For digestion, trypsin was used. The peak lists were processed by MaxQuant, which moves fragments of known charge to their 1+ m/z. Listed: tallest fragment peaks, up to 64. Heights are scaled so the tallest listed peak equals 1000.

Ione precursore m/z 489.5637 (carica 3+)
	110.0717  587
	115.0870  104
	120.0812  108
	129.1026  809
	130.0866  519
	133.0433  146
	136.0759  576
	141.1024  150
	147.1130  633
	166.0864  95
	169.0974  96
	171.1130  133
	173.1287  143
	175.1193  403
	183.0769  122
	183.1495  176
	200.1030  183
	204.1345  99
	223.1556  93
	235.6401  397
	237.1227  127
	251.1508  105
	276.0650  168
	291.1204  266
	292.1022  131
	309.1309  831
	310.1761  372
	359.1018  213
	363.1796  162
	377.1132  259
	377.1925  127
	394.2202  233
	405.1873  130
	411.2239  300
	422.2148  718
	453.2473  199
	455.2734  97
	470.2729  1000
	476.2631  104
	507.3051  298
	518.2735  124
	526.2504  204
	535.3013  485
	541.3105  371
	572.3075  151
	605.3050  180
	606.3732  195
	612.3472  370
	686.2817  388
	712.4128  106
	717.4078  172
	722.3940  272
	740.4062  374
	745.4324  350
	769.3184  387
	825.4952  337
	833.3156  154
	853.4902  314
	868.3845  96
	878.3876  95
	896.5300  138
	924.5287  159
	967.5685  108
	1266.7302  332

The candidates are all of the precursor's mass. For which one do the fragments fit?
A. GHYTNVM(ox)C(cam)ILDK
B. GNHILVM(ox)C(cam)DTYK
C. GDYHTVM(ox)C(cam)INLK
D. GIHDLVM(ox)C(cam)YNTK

Option: B; peptide: GNHILVM(ox)C(cam)DTYK.

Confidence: 99%
Identified fragments:
mz,ion
147.1130,y1
310.1761,y2
411.2239,y3
526.2504,y4
686.2817,y5
833.3156,y6
309.1309,b3
422.2148,b4
535.3013,b5
129.1026,y1-H2O
130.0866,y1-NH3
769.3184,y6-CH4SO
868.3845,y7-CH4SO
291.1204,b3-H2O
292.1022,b3-NH3
405.1873,b4-NH3
518.2735,b5-NH3
717.4078,b7-CH4SO
394.2202,a4
507.3051,a5
359.1018,int C(cam)DT-H2O
377.1132,int C(cam)DT
110.0717,Imm-H
133.0433,Imm-C(cam)
136.0759,Imm-Y